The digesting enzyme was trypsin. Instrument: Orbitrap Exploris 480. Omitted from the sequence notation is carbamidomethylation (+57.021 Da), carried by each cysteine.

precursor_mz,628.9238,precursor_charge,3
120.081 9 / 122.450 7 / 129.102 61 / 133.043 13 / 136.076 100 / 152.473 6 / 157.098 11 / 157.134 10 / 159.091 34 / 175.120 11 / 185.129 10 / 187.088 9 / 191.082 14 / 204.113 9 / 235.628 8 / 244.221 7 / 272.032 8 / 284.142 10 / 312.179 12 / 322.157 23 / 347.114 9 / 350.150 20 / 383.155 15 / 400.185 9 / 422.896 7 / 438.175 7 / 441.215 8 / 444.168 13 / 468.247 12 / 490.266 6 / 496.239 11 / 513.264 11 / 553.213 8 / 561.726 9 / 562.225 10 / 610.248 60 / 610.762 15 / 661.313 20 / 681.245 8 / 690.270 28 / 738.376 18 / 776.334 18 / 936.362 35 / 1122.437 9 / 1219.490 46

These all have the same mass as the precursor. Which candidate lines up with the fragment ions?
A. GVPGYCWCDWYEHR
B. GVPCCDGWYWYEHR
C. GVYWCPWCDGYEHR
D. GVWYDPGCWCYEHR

(C)

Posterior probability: 0.99
Fragment ions: 175.12 [y1], 312.18 [y2], 441.22 [y3], 661.31 [y5], 776.33 [y6], 936.36 [y7], 1122.44 [y8], 561.73 [y8++], 1219.49 [y9], 610.25 [y9++], 690.27 [y10++], 157.10 [b2], 322.16 [y5-H2O++], 553.21 [y8-NH3++], 129.10 [a2], 284.14 [internal PW], 350.15 [internal YW], 444.17 [internal WCP], 133.04 [imm(C(cam))], 136.08 [imm(Y)], 159.09 [imm(W)], 562.23 [y8++ isotope]